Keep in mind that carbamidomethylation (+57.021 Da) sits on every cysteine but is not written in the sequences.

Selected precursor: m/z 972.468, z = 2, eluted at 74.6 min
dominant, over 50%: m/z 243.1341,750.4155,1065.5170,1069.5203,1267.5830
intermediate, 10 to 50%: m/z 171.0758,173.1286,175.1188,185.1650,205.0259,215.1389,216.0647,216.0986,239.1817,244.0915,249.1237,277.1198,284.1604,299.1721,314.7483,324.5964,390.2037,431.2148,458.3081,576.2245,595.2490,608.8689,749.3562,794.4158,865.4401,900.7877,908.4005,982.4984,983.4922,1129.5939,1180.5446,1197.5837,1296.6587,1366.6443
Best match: STLEFVSDAEDYELGLR (confident, 99%)
PTMs: none
Chemical formula: C85H130N20O32
Bond coverage: 9 of 16
Observed mass: 1942.921 Da
Stretches of unproven order: S1-E4, A9-E10, Y12-E13, L14-L16
Fragment ions:
175.12  y1 +R
458.31  y4 +LGL
750.42  y6 +YE
865.44  y7 +D
1065.52  y9 +AE
1180.54  y10 +D
1267.58  y11 +S
1366.64  y12 +V
431.21  b4
171.08  b2-H2O
284.16  b3-H2O
215.14  internal TL
243.13  internal LE
249.12  internal EF-CO
277.12  internal EF
390.20  internal LEF

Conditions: Sample source (organism): Madurella mycetomatis. Proteins were digested with trypsin. MS/MS on Q Exactive, fragmentation by HCD.